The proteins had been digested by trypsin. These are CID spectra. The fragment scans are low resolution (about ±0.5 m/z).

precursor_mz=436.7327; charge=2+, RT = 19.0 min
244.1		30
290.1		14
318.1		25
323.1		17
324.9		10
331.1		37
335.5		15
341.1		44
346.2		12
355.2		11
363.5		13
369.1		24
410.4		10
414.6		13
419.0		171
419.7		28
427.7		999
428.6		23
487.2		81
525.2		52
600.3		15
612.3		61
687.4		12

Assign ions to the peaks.
427.7 -> precursor-18^2, 487.2 -> y4, 612.3 -> b6-17, 525.2 -> b5-17, 331.1 -> y3, 244.1 -> y2, 369.1 -> b4-17

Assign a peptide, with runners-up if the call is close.
QGSIRSPQ (99%)